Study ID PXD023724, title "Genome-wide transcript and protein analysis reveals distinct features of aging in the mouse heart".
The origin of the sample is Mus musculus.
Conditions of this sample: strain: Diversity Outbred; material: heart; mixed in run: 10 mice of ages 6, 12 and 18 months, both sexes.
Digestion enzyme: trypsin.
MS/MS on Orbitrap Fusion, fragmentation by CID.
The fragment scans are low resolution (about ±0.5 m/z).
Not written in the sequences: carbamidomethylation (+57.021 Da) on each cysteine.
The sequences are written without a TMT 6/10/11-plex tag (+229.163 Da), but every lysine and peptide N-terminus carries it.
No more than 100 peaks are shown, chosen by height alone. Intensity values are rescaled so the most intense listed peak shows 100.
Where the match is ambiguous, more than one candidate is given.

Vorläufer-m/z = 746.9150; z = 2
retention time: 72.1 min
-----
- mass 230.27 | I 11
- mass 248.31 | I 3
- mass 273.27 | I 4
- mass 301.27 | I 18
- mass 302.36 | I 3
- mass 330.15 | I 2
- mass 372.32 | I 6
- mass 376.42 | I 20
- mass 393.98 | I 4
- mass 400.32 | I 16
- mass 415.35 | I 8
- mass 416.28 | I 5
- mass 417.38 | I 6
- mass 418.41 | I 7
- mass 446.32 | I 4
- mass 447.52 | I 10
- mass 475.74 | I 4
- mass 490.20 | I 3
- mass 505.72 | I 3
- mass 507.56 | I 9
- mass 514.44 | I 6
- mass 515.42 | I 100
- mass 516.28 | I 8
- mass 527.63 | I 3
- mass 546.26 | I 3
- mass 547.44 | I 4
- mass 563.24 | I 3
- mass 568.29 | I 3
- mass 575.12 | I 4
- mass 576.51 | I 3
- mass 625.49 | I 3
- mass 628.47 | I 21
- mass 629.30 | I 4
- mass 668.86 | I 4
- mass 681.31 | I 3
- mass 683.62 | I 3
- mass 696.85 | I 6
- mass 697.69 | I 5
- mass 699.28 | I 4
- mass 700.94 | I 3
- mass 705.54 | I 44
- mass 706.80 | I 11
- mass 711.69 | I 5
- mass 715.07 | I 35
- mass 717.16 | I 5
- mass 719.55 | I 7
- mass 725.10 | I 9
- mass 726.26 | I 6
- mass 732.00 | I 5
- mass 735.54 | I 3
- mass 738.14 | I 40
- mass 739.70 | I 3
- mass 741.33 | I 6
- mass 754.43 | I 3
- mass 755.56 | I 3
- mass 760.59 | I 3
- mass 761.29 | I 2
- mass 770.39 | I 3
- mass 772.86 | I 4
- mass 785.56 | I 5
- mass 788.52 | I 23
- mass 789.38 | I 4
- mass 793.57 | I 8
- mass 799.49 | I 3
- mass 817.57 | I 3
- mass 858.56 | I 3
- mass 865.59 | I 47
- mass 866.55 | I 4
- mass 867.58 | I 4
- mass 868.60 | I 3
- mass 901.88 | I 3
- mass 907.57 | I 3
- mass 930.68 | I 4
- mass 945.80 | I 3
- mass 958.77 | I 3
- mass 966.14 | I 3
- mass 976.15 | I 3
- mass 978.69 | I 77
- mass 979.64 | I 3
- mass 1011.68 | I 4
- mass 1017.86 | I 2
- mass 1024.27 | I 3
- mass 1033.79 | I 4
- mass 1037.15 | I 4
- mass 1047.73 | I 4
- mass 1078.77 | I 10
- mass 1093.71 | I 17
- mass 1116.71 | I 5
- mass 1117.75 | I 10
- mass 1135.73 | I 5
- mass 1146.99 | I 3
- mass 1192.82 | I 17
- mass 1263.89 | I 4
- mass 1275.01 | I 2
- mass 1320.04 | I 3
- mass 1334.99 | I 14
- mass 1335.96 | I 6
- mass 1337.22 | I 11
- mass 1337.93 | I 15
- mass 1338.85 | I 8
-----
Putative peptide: AVDICPTMK, 99%
Modifications: only the fixed ones; Error: -2.7 ppm; Matched intensity: 56%; Backbone bonds with an ion: 7 of 8; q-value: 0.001; Organism: Mus musculus; Observed mass: 1491.815 Da; Stretches of unproven order: P6-T7
Annotation: 376.42 [y1], 507.56 [y2], 705.54 [y4], 865.59 [y5], 978.69 [y6], 1093.71 [y7], 1192.82 [y8], 301.27 [b1], 400.32 [b2], 515.42 [b3], 628.47 [b4], 788.52 [b5], 1117.75 [b8], 867.58 [b6-H2O], 273.27 [a1], 372.32 [a2], 760.59 [a5], 738.14 [precursor-H2O^2], 516.28 [b3 iso1], 629.30 [b4 iso1], 789.38 [b5 iso1], 866.55 [y5 iso1], 979.64 [y6 iso1]